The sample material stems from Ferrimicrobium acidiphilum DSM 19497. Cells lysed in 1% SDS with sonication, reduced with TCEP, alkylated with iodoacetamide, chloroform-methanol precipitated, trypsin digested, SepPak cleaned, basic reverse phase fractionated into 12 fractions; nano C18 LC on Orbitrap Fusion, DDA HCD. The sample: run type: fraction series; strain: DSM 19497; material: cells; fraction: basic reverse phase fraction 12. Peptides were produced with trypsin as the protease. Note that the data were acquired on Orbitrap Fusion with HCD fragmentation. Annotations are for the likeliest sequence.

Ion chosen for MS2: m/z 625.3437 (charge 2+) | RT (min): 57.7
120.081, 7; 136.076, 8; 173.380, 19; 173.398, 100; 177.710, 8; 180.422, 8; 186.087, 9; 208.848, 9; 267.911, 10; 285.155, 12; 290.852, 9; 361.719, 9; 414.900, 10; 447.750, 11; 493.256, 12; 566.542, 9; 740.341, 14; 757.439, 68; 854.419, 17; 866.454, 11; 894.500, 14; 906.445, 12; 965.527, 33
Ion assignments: {"y(6)": 757.439, "y(7)": 894.500, "y(7)^2": 447.750, "y(8)": 965.527, "b(2)": 186.087, "b(3)": 285.155, "b(5)": 493.256}
Ranked matches:
* NAVAHPSIVWR: 85%
PTMs: none | Elemental formula: C57H88N18O14 | Monoisotopic mass: 1248.6727 Da | Share of listed intensity explained: 38% | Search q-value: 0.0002 | Organism: Ferrimicrobium acidiphilum | Neutral mass: 1248.673 Da | Peptide ends: one end was not made by the enzyme | Order not shown by the fragments: N1-A2, P6-R11